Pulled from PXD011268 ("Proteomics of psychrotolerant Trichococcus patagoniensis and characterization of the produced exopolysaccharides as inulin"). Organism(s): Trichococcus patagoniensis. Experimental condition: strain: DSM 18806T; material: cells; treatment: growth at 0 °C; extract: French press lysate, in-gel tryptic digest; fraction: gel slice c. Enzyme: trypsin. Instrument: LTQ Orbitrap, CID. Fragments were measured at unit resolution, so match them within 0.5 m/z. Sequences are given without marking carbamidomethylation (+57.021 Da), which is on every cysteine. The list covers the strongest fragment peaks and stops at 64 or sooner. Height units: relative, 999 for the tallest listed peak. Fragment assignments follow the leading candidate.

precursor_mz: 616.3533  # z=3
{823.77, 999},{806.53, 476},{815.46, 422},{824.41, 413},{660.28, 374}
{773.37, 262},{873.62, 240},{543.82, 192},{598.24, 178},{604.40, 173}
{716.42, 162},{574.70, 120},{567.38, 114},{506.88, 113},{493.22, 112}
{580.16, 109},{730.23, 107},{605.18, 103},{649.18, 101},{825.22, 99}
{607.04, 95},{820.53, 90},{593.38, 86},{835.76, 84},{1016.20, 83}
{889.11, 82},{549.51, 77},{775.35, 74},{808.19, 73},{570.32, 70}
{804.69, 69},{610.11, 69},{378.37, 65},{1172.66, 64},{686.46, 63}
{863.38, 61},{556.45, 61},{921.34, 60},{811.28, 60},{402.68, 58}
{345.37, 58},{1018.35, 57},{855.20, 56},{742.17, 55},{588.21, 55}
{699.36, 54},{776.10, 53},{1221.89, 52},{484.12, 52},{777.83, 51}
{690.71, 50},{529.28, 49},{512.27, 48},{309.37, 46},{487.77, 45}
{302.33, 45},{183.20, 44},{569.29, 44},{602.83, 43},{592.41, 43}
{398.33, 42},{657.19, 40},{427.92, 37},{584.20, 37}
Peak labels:
823.77 y15 2+
806.53 b15-H2O 2+
815.46 b15 2+
660.28 y12 2+
773.37 b7 or y14 2+
716.42 y13 2+
506.88 b10-H2O 2+
580.16 b11 2+
345.37 y6 2+
529.28 b5
512.27 b5-NH3
302.33 b3
183.20 b2-H2O
Proposed sequence: SLTNIPFVTGKKDLDAK (confidence 99%)
Chemical formula: C83H139N21O26
Share of listed intensity explained: 42%
Bonds covered: 6 of 16
Protein match: Phosphoserine aminotransferase (serC, A0A2T5IN74)
Location: 292-308
Precursor neutral mass: 1846.038 Da
Order not fixed by the main ion series: S1-L2, P6-K11, K12-D15, A16-K17